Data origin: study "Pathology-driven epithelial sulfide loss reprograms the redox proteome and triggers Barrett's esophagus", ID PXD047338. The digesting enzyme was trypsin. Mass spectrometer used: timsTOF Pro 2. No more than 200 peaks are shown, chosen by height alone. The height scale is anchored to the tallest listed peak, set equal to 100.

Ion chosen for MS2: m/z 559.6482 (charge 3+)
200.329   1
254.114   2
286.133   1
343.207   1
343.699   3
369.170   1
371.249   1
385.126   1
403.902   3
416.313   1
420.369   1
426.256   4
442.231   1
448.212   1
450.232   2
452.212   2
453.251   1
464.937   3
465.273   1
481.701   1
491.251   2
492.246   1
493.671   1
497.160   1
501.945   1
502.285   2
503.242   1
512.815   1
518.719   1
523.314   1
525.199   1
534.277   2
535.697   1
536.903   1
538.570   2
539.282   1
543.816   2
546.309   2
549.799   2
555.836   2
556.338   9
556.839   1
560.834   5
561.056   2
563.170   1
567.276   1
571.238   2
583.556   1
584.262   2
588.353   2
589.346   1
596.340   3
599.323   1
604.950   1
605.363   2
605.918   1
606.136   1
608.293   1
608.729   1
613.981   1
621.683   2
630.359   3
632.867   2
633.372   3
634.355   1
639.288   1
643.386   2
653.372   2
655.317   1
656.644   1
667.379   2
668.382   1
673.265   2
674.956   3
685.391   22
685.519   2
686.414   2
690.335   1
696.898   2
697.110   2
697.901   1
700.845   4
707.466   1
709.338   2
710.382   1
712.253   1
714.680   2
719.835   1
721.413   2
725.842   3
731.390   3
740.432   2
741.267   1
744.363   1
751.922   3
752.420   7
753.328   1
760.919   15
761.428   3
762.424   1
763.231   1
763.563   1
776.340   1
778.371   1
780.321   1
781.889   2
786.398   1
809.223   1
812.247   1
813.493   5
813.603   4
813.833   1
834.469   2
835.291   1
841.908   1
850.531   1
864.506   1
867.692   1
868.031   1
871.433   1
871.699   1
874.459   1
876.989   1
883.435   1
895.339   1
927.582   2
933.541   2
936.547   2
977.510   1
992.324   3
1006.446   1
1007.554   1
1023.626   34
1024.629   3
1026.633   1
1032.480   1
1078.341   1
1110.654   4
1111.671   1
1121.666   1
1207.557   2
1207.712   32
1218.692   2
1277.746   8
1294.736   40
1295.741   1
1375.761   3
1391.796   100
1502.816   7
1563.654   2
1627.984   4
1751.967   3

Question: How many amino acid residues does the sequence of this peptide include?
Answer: Residue count: 16.

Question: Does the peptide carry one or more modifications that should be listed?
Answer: No.

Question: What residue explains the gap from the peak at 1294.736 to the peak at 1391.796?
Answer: Gap of 97.060 observed, consistent with residue mass 97.053 for proline (P).

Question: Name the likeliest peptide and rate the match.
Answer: GVEPSPSPIKPGDIKR (prob. 99%)

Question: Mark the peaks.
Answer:
588.353,y_5
685.391,y_6
343.207,y_6++
813.493,y_7
1023.626,y_9
1110.654,y_10
555.836,y_10++
1207.712,y_11
1294.736,y_12
1391.796,y_13
760.919,y_14++
567.276,b_6
1502.816,b_15
751.922,b_15++
667.379,y_6-H2O
1277.746,y_12-NH3
752.420,y_14-NH3++
452.212,b_5-H2O
539.282,a_6
668.382,y_6-H2O iso1
1024.629,y_9 iso1
1295.741,y_12 iso1